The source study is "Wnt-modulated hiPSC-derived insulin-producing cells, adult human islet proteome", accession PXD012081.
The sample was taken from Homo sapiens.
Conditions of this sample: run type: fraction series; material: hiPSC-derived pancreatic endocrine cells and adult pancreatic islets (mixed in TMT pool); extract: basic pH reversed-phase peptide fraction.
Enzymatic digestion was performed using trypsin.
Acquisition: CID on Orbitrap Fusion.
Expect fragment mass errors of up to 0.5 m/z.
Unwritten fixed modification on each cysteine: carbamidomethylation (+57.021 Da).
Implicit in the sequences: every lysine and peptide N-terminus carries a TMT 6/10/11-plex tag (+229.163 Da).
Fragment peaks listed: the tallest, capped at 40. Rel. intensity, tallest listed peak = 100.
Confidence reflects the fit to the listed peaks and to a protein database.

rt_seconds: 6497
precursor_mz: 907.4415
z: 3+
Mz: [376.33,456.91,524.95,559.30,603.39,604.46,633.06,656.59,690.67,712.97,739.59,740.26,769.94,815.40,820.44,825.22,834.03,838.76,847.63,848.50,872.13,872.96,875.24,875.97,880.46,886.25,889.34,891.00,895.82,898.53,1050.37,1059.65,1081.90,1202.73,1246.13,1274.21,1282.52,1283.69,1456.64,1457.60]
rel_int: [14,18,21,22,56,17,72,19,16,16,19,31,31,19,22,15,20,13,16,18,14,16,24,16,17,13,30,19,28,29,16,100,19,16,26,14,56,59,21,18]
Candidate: SLEYCSTASIDSENPPDLNK and a sodium ion in place of a proton (+21.982 Da), position not fixed by the fragments
Estimated confidence: 0.40
Ion assignments: 1059.65 (b17++), 633.06 (y9++), 603.39 (y3+), 895.82 (b14-H2O++), 559.30 (b3+), 1456.64 (b11+), 815.40 (y5+), 1081.90 (y17++), 1457.60 (b11+ M+1), 456.91 (y6++), 604.46 (y3+ M+1), 690.67 (y10++), 1050.37 (b17-H2O++), 1202.73 (y19++), 376.33 (y1+), 838.76 (b13-H2O++)